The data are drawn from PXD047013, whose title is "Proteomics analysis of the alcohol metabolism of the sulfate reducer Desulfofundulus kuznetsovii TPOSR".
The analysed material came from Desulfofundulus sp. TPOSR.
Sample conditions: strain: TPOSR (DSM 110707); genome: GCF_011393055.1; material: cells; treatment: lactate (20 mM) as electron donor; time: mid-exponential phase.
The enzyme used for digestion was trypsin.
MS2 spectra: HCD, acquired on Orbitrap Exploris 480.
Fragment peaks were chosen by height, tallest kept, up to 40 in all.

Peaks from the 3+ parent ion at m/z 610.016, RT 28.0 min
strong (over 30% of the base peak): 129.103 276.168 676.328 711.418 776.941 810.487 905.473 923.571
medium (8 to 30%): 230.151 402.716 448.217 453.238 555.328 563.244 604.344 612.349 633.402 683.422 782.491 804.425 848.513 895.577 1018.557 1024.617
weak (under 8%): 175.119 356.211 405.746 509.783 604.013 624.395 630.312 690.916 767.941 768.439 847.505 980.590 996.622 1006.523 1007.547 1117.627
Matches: {"RLGLDGVVLTKLDGDTR": 0.99}
Chemical formula: C78H138N24O26; Observed mass: 1827.026 Da; Residues the ladder does not order: R1-D5, G14-D15
Fragment annotation:
175.119: y1+
230.151: int(TK)
276.168: y2+
356.211: b7++
402.716: y7++
405.746: b8++
448.217: y4+
453.238: y8++
509.783: y9++
555.328: b5+
563.244: y5+
604.013: precursor-H2O+++
604.344: precursor-NH3+++
612.349: b6+
624.395: b12-H2O++
633.402: b12++
676.328: y6+
683.422: a7+
690.916: b13++
711.418: b7+
767.941: b15-H2O++
768.439: b15-H2O++ isotope
776.941: b15++
782.491: a8+
804.425: y7+
810.487: b8+
895.577: a9+
905.473: y8+
923.571: b9+
996.622: a10+
1018.557: y9+
1024.617: b10+
1117.627: y10+